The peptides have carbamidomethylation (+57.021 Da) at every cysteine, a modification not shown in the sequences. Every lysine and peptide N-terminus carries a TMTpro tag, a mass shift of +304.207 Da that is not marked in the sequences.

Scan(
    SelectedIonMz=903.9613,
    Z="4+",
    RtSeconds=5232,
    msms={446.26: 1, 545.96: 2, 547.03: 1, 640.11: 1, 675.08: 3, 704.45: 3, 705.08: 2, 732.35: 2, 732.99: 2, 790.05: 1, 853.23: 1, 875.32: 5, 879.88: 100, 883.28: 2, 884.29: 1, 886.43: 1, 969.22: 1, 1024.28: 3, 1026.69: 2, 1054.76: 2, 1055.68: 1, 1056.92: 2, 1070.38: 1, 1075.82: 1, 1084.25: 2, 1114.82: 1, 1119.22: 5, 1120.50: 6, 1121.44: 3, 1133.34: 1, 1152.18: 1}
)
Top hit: LLKEGEEPTVYS[Phospho]DDEEPKDEAAR (leaning) / LLKEGEEPT[Phospho]VYSDDEEPKDEAAR (doubtful)
Positional isomers that this scan does not fully resolve.
Source protein: Membrane-associated progesterone receptor component 1 (Pgrmc1, P70580); Protein's organism: Rattus norvegicus; Neutral mass: 3611.816 Da
Annotation for the first candidate: 675.08 y(9)++ | 704.45 b(7)++ | 879.88 parent-H3PO4++++ | 1054.76 y(16)-H3PO4++ | 1119.22 y(17)-H3PO4++

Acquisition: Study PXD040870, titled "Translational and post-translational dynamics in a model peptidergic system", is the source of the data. Source organism: Rattus norvegicus. enzyme=trypsin. Acquisition: CID on Orbitrap Fusion Lumos. Fragment m/z values are accurate only to about 0.5.